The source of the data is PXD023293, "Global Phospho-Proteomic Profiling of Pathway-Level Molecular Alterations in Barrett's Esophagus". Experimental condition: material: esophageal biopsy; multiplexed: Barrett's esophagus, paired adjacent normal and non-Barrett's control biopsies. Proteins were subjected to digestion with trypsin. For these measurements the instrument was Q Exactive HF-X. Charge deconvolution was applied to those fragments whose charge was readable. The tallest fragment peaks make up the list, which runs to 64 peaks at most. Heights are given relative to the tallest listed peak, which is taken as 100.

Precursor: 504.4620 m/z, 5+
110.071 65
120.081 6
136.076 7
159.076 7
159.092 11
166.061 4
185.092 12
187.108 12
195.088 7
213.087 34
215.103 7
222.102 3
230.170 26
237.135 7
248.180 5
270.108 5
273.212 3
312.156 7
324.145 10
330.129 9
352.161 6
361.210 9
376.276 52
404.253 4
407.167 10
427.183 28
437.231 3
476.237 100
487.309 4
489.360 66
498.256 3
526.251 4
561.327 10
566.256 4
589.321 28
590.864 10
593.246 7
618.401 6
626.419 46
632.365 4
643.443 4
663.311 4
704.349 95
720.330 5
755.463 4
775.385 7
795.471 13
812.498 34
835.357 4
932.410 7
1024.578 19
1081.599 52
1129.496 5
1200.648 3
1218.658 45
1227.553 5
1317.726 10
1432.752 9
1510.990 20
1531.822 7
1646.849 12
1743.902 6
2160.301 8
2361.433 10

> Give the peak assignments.
476.24 -> b2, 704.35 -> b4, 489.36 -> y2, 110.07 -> imm. H, 376.28 -> y1, 1081.60 -> y7, 626.42 -> y3, 1218.66 -> y8, 812.50 -> y4, 213.09 -> internal-PD, 427.18 -> internal-PDVD, 589.32 -> b3, 230.17 -> whole tag, 1024.58 -> y6, 795.47 -> y4-NH3, 1646.85 -> y12, 185.09 -> internal-PD-CO, 187.11 -> internal-DV-CO, 159.09 -> imm. W, 407.17 -> internal-HGPD, 561.33 -> a3, 324.15 -> internal-WH, 1317.73 -> y9, 361.21 -> b1, 330.13 -> internal-DVD, 1432.75 -> y10, 195.09 -> internal-HG, 237.14 -> internal-VH, 312.16 -> internal-PDV, 1531.82 -> y11, 215.10 -> internal-DV, 775.39 -> b5, 1743.90 -> y13, 352.16 -> internal-DVH, 270.11 -> internal-GPD, 663.31 -> internal-PDVDVH, 526.25 -> internal-PDVDV, 1200.65 -> y8-H2O, 437.23 -> internal-WHL

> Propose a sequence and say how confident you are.
[TMT6plex]-MDIDAPDVDVHGPDWHLK[TMT6plex]
Confidence: very strong

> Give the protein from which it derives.
Neuroblast differentiation-associated protein AHNAK (AHNAK, Q09666), residues 2030 to 2047.

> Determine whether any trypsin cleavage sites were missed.
No, none.

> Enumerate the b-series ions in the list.
b1, b2, b3, b4 and b5.

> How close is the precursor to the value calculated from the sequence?
Referenced to the computed m/z of 504.4618, the error is +0.3 ppm.